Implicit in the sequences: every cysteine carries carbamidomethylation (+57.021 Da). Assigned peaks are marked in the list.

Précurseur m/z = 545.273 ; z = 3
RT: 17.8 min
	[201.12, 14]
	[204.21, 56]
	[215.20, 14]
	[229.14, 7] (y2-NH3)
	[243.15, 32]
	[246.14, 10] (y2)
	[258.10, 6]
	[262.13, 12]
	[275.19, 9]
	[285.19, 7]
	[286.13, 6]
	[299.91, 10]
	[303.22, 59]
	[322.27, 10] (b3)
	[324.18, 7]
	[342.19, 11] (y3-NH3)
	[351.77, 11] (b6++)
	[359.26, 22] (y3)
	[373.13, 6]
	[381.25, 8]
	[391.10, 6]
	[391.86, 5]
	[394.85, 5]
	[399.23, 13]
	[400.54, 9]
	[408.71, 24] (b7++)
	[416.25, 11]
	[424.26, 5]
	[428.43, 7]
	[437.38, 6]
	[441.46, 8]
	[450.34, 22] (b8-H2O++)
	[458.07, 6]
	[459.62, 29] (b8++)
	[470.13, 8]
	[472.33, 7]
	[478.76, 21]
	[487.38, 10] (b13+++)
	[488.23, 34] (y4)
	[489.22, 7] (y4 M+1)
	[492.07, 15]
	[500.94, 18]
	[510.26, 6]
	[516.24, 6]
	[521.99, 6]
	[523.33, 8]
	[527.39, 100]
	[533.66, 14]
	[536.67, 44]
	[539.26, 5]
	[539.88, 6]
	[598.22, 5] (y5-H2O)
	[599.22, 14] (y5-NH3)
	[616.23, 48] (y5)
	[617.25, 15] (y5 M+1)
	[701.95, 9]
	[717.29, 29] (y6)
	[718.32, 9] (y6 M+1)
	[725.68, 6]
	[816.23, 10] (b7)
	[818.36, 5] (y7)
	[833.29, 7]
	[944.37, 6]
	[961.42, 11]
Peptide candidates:
1. ALHHQDNTTQEIAR (very strong, 99%)
Theoretical neutral mass: 1632.7968 Da | Matched intensity: 35% | Bonds covered: 9 of 13 | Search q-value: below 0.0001 | Taxon: Bacillus subtilis | Observed mass: 1632.797 Da | Residues whose order the peaks leave open: A1-H3, H4-D6

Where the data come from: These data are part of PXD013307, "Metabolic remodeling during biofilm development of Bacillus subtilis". Biological source: Bacillus subtilis subsp. subtilis NCIB 3610 = ATCC 6051 = DSM 10. Experimental condition: strain: NCIB 3610; material: pellicle biofilm cells; time: 28 h. The peptides come from proteins digested with trypsin. Fragmentation mode: HCD. Fragment masses are of low resolution, good to about 0.5 m/z.